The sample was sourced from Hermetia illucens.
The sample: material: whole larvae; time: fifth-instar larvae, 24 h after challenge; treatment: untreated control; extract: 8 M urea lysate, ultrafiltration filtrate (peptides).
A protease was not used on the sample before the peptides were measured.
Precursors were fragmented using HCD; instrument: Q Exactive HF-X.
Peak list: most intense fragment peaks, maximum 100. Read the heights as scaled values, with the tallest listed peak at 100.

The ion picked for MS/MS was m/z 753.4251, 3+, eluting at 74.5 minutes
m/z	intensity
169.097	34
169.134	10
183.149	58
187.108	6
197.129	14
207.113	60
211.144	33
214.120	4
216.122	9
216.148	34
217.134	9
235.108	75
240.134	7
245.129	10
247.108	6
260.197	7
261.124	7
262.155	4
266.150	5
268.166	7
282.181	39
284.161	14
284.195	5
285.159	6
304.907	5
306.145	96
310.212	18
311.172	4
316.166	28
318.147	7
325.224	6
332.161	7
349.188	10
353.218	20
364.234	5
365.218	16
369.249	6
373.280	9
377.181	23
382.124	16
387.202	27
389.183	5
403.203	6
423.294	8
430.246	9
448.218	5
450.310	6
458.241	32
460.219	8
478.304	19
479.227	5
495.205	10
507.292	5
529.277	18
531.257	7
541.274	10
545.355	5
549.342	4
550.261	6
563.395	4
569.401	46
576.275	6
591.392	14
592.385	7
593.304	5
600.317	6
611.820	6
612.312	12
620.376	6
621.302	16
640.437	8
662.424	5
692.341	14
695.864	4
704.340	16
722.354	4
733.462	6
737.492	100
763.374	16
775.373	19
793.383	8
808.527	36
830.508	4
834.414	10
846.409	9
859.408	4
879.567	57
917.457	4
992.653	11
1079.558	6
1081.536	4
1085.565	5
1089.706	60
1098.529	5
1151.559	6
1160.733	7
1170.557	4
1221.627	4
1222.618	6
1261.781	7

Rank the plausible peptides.
AYAAPFAAAYTAPIAAPAPVLLK (99%)

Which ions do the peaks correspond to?
int(AP) (169.097), int(PV-CO) (169.134), int(PI-CO) (183.149), int(PV) (197.129), a2 (207.113), int(PI) (211.144), int(AAA) (214.120), int(PF-CO) (217.134), b2 (235.108), int(AAP) (240.134), int(PF) (245.129), y2 (260.197), int(PAP) (266.150), int(APV) (268.166), int(API) (282.181), b3 (306.145), int(PVL) (310.212), int(AAPA) (311.172), int(APF) (316.166), a4 (349.188), int(APIA) (353.218), int(PAPV) (365.218), y7²⁺ (369.249), y3 (373.280), b4 (377.181), int(AAPF) (387.202), int(PVLL) (423.294), int(PFAAA) (458.241), int(PAPVL) (478.304), y11²⁺ (545.355), y5 (569.401), a6 (593.304), b6 (621.302), y6 (640.437), b7 (692.341), y7 (737.492), b8 (763.374), y8 (808.527), b9 (834.414), y9 (879.567), y10 (992.653), y11 (1089.706), b11 (1098.529), b12-H2O (1151.559), y12 (1160.733), y13 (1261.781)

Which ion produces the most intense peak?
m/z 737.492 is y7: the last 7 residues (PAPVLLK), charge 1+.

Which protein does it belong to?
Cuticle protein 16.5 (HERILL_LOCUS5705, A0A7R8UL81), residues 107 to 129 (other genes whose proteins hold it: 2).

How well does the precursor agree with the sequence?
The calculated m/z equals 753.4243; accordingly, the error equals +1.1 ppm.